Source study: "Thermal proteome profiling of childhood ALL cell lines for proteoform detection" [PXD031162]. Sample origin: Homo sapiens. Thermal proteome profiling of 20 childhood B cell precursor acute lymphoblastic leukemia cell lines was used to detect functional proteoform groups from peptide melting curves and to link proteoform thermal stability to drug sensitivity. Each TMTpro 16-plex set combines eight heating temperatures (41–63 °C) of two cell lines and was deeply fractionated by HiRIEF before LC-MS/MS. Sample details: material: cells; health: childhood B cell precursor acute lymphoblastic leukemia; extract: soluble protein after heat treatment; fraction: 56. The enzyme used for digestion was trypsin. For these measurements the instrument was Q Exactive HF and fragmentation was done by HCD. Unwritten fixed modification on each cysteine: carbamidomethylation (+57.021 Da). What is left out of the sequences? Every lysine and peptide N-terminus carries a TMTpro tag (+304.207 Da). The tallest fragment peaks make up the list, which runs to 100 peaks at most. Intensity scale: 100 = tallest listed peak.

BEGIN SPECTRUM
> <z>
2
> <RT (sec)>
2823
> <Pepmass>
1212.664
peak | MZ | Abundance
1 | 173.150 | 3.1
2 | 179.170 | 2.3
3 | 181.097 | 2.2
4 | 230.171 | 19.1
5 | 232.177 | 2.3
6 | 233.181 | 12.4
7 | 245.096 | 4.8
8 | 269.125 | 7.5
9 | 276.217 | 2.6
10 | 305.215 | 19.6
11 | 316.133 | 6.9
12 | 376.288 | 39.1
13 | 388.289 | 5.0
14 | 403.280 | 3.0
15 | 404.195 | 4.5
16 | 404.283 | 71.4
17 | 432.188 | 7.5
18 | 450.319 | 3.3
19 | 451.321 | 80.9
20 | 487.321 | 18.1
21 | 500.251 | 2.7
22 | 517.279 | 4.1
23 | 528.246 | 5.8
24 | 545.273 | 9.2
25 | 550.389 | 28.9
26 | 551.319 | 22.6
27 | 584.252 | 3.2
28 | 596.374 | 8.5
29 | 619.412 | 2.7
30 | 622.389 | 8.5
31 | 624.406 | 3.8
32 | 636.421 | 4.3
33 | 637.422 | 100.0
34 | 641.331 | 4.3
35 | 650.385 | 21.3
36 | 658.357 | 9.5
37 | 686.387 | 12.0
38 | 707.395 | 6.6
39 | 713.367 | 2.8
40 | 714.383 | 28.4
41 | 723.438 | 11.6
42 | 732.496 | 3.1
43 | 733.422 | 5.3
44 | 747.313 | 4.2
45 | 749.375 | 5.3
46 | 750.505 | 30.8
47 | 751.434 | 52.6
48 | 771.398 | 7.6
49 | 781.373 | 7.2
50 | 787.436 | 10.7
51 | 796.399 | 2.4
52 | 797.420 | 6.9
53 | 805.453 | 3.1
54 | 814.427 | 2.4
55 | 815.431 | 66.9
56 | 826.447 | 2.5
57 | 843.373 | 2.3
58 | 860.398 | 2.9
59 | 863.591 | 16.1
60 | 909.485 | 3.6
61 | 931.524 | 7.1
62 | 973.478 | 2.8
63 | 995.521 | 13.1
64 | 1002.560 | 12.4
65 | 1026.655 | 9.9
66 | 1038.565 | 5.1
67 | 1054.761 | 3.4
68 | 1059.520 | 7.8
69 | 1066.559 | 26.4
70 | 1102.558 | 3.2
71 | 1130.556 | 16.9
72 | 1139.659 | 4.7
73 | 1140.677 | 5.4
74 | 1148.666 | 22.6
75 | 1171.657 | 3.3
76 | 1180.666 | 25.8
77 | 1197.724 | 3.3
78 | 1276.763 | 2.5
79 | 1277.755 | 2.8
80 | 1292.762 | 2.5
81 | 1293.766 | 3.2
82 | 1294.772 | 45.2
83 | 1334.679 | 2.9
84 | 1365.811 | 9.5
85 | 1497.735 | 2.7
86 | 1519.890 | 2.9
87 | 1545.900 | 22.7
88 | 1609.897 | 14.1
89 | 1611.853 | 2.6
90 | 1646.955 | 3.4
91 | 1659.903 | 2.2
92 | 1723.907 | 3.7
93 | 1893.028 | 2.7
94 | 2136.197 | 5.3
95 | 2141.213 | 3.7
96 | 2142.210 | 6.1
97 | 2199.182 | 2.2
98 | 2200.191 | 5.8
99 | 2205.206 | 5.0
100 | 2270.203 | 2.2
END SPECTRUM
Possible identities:
1) VM(ox)YTPM(ox)APGNYLISVK, probability 99%
Intensity explained: 76%
Cleavages seen: 13 of 15
Source protein: Filamin-B (FLNB, O75369)
Location: 2440-2455
Protein's organism: Homo sapiens
Fragment annotation: 637.422 is y3, 451.321 is y1, 404.283 is b1, 815.431 is b4, 751.434 is b4-CH4SO, 1294.772 is y9, 376.288 is a1, 750.505 is y4, 550.389 is y2, 714.383 is b3, 1066.559 is b7-CH4SO, 1180.666 is prec-CH4SO++, 1545.900 is y12-CH4SO, 551.319 is b2, 650.385 is b3-CH4SO, 305.215 is cleaved tag, 487.321 is b2-CH4SO, 1130.556 is b7, 863.591 is y5, 1609.897 is y12, 995.521 is b6-CH4SO, 686.387 is a3, 787.436 is a4, 1026.655 is y6, 1365.811 is y10, 658.357 is int PGNYLI, 545.273 is int PGNYL, 1059.520 is b6, 432.188 is int PGNY, 269.125 is int PGN, 316.133 is int PM(ox)A, 797.420 is b4-H2O, 245.096 is int PM(ox), 1723.907 is b13-CH4SO, 1646.955 is y13-CH4SO, 1197.724 is y8, 1102.558 is a7, 584.252 is int PM(ox)APGN, 732.496 is y4-H2O, 805.453 is y12++, 1334.679 is b10-CH4SO, 1277.755 is y9-NH3, 619.412 is y3-H2O, 1497.735 is b11-CH4SO, 1276.763 is y9-H2O